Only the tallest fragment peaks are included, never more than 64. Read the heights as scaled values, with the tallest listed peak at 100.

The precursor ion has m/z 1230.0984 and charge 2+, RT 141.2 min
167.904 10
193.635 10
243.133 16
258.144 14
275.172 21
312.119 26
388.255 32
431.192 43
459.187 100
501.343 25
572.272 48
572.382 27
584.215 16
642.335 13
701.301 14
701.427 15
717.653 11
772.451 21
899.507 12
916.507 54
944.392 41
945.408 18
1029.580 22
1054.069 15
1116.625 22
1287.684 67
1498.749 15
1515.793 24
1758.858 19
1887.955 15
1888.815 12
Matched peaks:
* 275.172 = y2
* 388.255 = y3
* 501.343 = y4
* 572.382 = y5
* 701.427 = y6
* 772.451 = y7
* 916.507 = y9
* 1029.580 = y10
* 1116.625 = y11
* 1287.684 = y13
* 1515.793 = y15
* 1758.858 = y17
* 1887.955 = y18
* 312.119 = b3
* 459.187 = b4
* 572.272 = b5
* 701.301 = b6
* 944.392 = b8
* 258.144 = y2-NH3
* 1498.749 = y15-NH3
* 431.192 = a4
* 243.133 = int(LE)
ID: [Gln->pyro-Glu]-QEAFLENEDLGNSLGSAEALLQK
Est. probability: 99%
Molecular formula: C106H167N27O40 | Calculated monoisotopic mass: 2458.1864 Da | Error: -1.7 ppm | Bonds covered: 15 of 22 | Protein match: Spectrin alpha chain, erythrocytic 1 (SPTA1, P02549)

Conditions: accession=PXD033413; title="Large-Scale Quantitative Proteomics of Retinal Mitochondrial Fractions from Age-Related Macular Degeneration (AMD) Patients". Source species: Homo sapiens. The sample: material: retinal pigment epithelium, organelle-enriched fraction; clinical group: no AMD (Minnesota Grading System stage 1). The protease here was trypsin. The peptides were measured on Orbitrap Fusion Lumos.